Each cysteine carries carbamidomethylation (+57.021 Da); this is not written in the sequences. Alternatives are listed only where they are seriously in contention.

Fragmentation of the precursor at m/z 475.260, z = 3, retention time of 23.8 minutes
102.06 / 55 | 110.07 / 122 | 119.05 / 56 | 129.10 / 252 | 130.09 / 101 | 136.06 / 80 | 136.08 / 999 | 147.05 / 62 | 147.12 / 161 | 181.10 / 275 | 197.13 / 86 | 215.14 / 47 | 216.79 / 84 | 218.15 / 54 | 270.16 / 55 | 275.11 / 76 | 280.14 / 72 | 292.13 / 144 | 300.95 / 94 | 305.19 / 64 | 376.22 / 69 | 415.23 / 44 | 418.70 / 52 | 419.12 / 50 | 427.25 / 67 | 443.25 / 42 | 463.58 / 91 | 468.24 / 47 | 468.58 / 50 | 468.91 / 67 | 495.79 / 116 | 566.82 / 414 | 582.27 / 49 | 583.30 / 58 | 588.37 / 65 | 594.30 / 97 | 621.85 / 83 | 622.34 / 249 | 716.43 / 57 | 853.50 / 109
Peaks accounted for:
110.07	H immonium
129.10	y1-H2O
130.09	y1-NH3
136.08	Y immonium
147.12	y1
218.15	y2
275.11	b2-NH3
280.14	int AAH
292.13	b2
305.19	y3
376.22	y4
418.70	b7^2
427.25	y8^2
495.79	y9^2
566.82	y11^2
588.37	y6
621.85	y12-H2O^2
622.34	y12-NH3^2
716.43	y7
853.50	y8
ID: YQAAHHQLVASAK (0.99)
Elemental formula: C63H98N20O18
Monoisotopic mass: 1422.7368 Da
Intensity explained: 69%
Backbone bonds with an ion: 9 of 12
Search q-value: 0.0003
Order not fixed by the main ion series: Y1-Q2, L8-V9

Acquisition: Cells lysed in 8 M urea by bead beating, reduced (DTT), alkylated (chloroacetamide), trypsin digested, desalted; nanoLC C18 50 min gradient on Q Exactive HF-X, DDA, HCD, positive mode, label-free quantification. Sample details: material: bacterial cells; medium: meat simulation medium; time: exponential growth phase. Cleaved with trypsin. How were the spectra acquired? On Q Exactive HF-X, using HCD.